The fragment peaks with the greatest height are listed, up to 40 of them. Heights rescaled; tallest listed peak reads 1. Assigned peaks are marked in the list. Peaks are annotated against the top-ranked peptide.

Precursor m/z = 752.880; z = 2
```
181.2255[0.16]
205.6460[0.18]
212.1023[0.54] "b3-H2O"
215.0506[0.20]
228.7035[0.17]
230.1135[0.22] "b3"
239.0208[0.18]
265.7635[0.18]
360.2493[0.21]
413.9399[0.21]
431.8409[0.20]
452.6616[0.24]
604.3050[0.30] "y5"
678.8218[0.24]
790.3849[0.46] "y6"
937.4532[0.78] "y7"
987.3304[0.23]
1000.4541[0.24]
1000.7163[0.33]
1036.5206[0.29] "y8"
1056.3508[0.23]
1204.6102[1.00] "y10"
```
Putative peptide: ATGAPAVFWLDSNR
Confidence: highly likely, 90%
Modifications: none
Chemical formula: C68H101N19O20
Theoretical neutral mass: 1503.7470 Da
Bonds covered: 6 of 13
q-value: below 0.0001
From protein: Isocitrate dehydrogenase [NADP] (icd, Q8KFH5)
Measured neutral mass: 1503.745 Da
Stretches of unproven order: A1-G3, P5-A6, L10-R14

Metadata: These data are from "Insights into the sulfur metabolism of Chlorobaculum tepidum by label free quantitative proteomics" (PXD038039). The sample was obtained from Chlorobaculum tepidum TLS. Sample conditions: material: whole cell lysate; time: 20 hours post incubation. Proteins were subjected to digestion with trypsin. Spectra were acquired by HCD fragmentation.